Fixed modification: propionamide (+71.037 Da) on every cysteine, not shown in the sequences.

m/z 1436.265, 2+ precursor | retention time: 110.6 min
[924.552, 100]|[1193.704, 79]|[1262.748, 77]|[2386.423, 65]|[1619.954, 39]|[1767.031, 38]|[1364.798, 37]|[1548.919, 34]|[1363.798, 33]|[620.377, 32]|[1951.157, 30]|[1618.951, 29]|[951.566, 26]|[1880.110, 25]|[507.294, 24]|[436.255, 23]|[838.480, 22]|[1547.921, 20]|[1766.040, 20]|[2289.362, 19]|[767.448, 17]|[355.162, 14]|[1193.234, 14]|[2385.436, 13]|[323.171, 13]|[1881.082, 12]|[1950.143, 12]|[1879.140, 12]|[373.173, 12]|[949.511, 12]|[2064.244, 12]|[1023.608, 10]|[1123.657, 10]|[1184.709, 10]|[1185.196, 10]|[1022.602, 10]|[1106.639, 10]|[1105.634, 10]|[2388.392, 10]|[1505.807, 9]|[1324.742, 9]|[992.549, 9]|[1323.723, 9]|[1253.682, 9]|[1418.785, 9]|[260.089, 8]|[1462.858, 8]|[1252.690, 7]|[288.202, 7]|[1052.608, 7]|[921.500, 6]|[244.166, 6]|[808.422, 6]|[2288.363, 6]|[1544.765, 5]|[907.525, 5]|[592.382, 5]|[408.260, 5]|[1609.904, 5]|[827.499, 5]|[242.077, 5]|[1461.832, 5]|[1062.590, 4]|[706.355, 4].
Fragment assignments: {"244.17": "y2", "949.51": "y8", "1062.59": "y9", "1418.79": "y12", "1505.81": "y13", "921.50": "y16-H2O++"}
Possible identities:
1. NENIDVEVVQLISNEILPYANFIPK [0.60]
Measured neutral mass: 2870.515 Da

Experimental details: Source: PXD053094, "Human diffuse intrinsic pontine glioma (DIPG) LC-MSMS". Origin (species): Homo sapiens. Recorded for this sample: material: anti-Flag immunoprecipitate from whole-cell lysate; extract: Flag affinity pull-down, SDS-PAGE gel bands. The digestion used trypsin. MS instrument: Q Exactive HF | fragmentation: HCD.